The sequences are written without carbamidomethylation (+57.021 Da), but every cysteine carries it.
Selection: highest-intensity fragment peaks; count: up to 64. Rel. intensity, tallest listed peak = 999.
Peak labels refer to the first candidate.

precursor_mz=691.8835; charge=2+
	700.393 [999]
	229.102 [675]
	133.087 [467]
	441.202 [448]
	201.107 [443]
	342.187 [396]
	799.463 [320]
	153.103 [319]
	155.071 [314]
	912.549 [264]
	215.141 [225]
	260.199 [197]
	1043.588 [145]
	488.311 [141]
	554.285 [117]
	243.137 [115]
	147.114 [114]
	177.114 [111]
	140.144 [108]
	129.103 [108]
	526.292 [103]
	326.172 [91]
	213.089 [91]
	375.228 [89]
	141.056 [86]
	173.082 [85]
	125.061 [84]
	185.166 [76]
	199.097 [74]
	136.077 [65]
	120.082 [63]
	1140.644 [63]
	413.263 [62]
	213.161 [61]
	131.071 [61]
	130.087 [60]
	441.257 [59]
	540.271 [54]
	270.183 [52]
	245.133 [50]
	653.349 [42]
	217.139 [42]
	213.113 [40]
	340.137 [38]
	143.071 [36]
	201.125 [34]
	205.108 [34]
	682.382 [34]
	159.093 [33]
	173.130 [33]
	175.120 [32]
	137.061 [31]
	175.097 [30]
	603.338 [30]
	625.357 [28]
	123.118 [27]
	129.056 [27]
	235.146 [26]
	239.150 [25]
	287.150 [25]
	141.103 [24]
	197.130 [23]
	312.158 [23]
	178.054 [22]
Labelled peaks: 129.103 y_1-H2O | 130.087 y_1-NH3 | 147.114 y_1 | 215.141 a_2 | 243.137 b_2 | 260.199 y_2 | 312.158 int VPD | 326.172 int PDL | 342.187 y_6-NH3++ | 375.228 y_3 | 441.202 int PDLD | 441.257 int PMIV | 488.311 y_4 | 554.285 int PDLDL | 603.338 y_5 | 682.382 y_6-H2O | 700.393 y_6 | 799.463 y_7 | 912.549 y_8 | 1043.588 y_9 | 1140.644 y_10
Peptide matches:
* LEPMIVPDLDLK 0.99
Modified residues: none; Calculated monoisotopic mass: 1381.7527 Da; Precursor mass error: -0.2 ppm; Explained intensity: 49%; Cleavages seen: 10 of 11; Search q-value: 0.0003; Protein: SEC23-interacting protein (SEC23IP, Q9Y6Y8); Neutral mass: 1381.752 Da; Order taken from the database: L1-E2

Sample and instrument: The sample is from Homo sapiens. Sample details: strain: Jurkat clone E6-1; material: cells; medium: RPMI-1640 with 10% FBS. Digestion protease: trypsin. Source instrument: Q Exactive. Where isotope peaks gave a fragment's charge, it was converted to its singly charged m/z.